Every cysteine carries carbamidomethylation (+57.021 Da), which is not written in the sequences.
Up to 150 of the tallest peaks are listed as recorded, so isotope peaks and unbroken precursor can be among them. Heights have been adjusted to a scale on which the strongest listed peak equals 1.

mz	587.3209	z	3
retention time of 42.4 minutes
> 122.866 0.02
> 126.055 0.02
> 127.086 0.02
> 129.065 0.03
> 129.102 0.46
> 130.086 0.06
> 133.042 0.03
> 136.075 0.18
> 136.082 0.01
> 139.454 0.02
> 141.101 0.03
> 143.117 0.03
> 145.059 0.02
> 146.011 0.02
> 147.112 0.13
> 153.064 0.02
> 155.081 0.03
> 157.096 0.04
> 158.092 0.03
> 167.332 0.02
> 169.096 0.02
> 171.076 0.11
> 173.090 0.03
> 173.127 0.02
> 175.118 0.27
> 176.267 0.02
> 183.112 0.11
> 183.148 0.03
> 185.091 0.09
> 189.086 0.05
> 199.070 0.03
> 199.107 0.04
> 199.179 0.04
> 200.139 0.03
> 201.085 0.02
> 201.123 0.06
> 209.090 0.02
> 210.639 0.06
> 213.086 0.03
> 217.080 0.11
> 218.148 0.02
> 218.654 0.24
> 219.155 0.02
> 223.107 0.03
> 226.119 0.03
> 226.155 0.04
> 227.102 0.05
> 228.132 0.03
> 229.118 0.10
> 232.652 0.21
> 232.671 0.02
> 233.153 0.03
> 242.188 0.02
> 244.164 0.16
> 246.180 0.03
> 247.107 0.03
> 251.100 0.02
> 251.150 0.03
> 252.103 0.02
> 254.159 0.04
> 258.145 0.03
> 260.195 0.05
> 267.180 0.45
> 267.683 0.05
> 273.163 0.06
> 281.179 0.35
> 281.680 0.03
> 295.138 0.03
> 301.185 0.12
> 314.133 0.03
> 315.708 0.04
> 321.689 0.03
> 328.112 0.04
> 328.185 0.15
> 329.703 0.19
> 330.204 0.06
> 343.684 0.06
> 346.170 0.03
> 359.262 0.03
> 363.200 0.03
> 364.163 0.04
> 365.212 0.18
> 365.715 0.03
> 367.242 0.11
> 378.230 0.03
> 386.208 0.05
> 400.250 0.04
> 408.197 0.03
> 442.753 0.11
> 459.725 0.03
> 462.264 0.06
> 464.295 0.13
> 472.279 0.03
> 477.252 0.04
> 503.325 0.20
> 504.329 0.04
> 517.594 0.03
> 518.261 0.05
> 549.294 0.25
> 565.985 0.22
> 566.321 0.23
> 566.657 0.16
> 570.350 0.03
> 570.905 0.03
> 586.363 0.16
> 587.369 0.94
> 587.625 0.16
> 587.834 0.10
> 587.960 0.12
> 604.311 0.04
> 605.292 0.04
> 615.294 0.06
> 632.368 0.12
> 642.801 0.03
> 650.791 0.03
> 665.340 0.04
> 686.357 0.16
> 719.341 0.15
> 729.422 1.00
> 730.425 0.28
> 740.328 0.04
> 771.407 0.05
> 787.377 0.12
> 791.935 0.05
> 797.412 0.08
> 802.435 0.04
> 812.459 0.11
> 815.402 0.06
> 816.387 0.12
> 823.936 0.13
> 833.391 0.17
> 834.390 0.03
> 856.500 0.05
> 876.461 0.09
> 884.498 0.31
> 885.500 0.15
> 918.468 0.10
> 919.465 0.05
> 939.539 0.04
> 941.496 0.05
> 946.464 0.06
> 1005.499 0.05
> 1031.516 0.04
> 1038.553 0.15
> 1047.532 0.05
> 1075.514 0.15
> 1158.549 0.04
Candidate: LPRPPPPEM[Oxidation]PESLKR
Reliability: 0.99
Close rivals: none
Chemical formula: C78H130N22O22S; Explained intensity: 40%; Backbone bonds with an ion: 11 of 14; From protein: SLC25A3 (MEDL_67420, A0A8S3VLU2); Protein positions: 386-400; Taxon: Mytilus edulis; Stretches of unproven order: P2-R3, S12-K14
Annotated peaks: [(175.118, "y1+"), (503.325, "y4+"), (632.368, "y5+"), (729.422, "y6+"), (365.212, "y6++"), (876.461, "y7+"), (1005.499, "y8+"), (823.936, "y14++"), (367.242, "b3+"), (464.295, "b4+"), (232.652, "b4++"), (281.179, "b5++"), (329.703, "b6++"), (378.230, "b7++"), (884.498, "b8+"), (442.753, "b8++"), (1031.516, "b9+"), (158.092, "y1-NH3+"), (200.139, "y3-NH3++"), (812.459, "y7-CH4SO+"), (941.496, "y8-CH4SO+"), (1038.553, "y9-CH4SO+"), (791.935, "y14-CH4SO++"), (183.148, "a2+"), (856.500, "a8+"), (565.985, "precursor-CH4SO+++"), (314.133, "internal PES"), (518.261, "internal PPPPE"), (233.153, "b4++ iso1"), (281.680, "b5++ iso1"), (330.204, "b6++ iso1"), (365.715, "y6++ iso1"), (504.329, "y4+ iso1"), (566.321, "precursor-CH4SO+++ iso1"), (566.657, "precursor-CH4SO+++ iso2"), (730.425, "y6+ iso1"), (885.500, "b8+ iso1")]

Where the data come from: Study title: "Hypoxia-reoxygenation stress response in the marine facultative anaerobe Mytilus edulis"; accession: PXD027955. organism=Mytilus edulis. Experimental condition: material: digestive gland mitochondria; extract: phosphoprotein enrichment; treatment: normoxic control. The protein sample was treated with trypsin for digestion. Measurements were performed with Q Exactive as the instrument.